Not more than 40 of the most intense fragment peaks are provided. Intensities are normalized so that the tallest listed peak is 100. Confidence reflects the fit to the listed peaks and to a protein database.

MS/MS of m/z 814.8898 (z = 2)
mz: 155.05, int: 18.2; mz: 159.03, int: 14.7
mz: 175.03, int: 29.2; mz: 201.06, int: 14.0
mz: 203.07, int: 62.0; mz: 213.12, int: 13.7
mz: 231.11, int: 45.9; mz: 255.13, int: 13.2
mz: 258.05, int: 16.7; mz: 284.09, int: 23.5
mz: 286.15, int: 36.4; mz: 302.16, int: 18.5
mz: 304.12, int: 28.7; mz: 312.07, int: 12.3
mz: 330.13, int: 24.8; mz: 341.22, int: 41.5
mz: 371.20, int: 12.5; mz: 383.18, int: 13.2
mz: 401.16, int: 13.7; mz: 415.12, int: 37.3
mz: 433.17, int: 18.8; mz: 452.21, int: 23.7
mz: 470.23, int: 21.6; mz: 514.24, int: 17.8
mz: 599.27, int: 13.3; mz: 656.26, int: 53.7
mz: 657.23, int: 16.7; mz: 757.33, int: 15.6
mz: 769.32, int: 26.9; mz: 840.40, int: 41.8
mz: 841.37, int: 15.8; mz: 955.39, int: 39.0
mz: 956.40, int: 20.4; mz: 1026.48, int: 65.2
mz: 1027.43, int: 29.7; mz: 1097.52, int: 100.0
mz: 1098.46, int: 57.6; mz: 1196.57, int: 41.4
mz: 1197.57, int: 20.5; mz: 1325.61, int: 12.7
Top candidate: MATEVAADALGEEWK[Label:13C(6)15N(2)]
Assignment confidence: almost certain
Modifications: a heavy SILAC label on K15
Calculated monoisotopic mass: 1627.7643 Da
Mass error: +0.4 ppm
Explained intensity: 79%
Backbone bonds with an ion: 13 of 14
From protein: Small ribosomal subunit protein eS6 (RPS6, P62753)
Protein's organism: Homo sapiens
Annotated peaks: 1097.52 y10, 1026.48 y9, 203.07 b2, 1098.46 y10 13C, 656.26 y5, 840.40 y7, 341.22 y2, 1196.57 y11, 955.39 y8, 415.12 b4-H2O, 286.15 b3-H2O, 1027.43 y9 13C, 175.03 a2, 304.12 b3, 769.32 y6, 452.21 y3-H2O, 470.23 y3, 1197.57 y11 13C, 956.40 y8 13C, 433.17 b4, 155.05 y1, 514.24 b5-H2O, 657.23 y5 13C, 841.37 y7 13C, 159.03 imm. W, 599.27 y4, 1325.61 y12

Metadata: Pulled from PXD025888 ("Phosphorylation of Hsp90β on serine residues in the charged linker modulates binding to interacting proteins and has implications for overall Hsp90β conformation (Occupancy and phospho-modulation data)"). This one is from Homo sapiens. Instrument for these spectra: Orbitrap Fusion. The fragment scans are low resolution (about ±0.5 m/z).